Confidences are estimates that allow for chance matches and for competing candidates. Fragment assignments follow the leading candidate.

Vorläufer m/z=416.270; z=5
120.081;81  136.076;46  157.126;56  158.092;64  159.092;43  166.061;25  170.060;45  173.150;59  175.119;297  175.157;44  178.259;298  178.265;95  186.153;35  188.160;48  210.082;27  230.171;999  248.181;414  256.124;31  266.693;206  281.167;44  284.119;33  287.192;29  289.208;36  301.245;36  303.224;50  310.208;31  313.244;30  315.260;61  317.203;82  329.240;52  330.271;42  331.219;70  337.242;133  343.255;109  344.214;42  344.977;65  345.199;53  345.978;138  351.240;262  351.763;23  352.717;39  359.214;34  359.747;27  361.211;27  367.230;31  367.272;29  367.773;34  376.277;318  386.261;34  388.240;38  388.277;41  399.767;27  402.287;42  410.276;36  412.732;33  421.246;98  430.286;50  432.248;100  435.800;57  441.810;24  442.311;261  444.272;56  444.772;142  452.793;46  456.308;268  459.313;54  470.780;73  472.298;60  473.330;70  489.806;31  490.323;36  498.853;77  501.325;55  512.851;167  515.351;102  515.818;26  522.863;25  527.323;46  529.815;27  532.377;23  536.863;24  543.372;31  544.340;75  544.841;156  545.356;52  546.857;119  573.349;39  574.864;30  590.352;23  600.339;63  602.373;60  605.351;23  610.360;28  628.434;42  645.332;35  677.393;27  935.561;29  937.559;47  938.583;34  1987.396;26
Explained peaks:
175.119: y1+ +R
532.377: y2+ +K[+229.1629]
266.693: y2++
352.717: y4++ +GD
421.246: y5++ +H
281.167: y5+++
470.780: y6++ +V
527.323: y7++ +I
344.214: b1+ +[+229.1629]-N
351.240: b2++ +K[+229.1629]
399.767: b3++ +P
456.308: b4++ +I
512.851: b5++ +L
158.092: y1-NH3+
515.351: y2-NH3+
412.732: y5-NH3++
574.864: y8-H2O++
230.171: tag ion
Proposed peptides: {"[+229.1629]-NK[+229.1629]PILIVHGDK[+229.1629]R": "99%"}
Share of listed intensity explained: 35%
Bond coverage: 10 of 11
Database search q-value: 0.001
Protein: Tyrosyl-DNA phosphodiesterase 1 (Tdp1, G3HBG4)
Protein positions: 222-233
Organism: Cricetulus griseus
Precursor neutral mass: 2076.314 Da

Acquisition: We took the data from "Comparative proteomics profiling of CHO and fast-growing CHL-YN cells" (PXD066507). Sample from Cricetulus griseus. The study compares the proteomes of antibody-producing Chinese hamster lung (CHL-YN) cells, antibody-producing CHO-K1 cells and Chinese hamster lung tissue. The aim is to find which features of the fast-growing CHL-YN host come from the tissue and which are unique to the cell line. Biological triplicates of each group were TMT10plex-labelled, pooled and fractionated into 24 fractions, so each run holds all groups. The sample: tmt channels: CHO-K1-IgG cells, CHL-YN-IgG cells, lung tissue (triplicates); fraction: 24. Digestion was done with trypsin. Note that the data were acquired on Orbitrap Fusion Lumos with HCD fragmentation.